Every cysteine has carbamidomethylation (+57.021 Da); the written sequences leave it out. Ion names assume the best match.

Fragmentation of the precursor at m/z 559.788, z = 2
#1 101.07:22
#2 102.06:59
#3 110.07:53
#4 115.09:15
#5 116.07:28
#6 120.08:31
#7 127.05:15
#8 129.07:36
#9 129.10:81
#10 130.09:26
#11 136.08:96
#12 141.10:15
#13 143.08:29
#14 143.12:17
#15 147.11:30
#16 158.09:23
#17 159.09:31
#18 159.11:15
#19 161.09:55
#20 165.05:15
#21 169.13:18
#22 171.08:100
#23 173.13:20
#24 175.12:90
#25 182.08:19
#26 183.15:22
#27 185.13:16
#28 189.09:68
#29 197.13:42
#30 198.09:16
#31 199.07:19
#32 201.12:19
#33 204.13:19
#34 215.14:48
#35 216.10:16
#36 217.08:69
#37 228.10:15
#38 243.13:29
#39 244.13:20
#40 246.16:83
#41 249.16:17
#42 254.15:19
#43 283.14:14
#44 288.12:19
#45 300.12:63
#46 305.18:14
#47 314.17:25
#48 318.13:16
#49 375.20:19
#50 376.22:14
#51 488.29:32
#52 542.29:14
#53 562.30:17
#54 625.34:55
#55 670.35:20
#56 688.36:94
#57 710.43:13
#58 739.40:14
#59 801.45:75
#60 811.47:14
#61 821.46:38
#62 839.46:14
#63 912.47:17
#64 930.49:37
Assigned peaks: 175.12 [y1 +R]; 246.16 [y2 +A]; 375.20 [y3 +E]; 488.29 [y4 +L]; 688.36 [y6 +EA]; 801.45 [y7 +L]; 930.49 [y8 +E]; 189.09 [b2 +TS]; 318.13 [b3 +E]; 158.09 [y1-NH3]; 542.29 [y5-NH3]; 670.35 [y6-H2O]; 171.08 [b2-H2O]; 300.12 [b3-H2O]; 161.09 [a2]; 314.17 [internal-LEA]; 102.06 [imm. E]
Proposed peptide: TSELEALEAR, 99%
PTMs: none; Formula: C46H79N13O19; Monoisotopic mass: 1117.5615 Da; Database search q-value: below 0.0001; From protein: Uncharacterized protein (NCU09483, V5IQD1); Residues: 94-103; Precursor neutral mass: 1117.561 Da; Order not shown by the fragments: T1-S2, E5-A6

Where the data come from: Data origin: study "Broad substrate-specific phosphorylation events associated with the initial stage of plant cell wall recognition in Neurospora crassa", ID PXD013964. The material is from Neurospora crassa. Experimental condition: strain: FGSC 2489; genotype: wild type; medium: Vogel's salts, pre-grown on 2% sucrose; treatment: cellobiose; dose: 0.5%; time: 2 minute. enzyme=trypsin. Instrument: Q Exactive.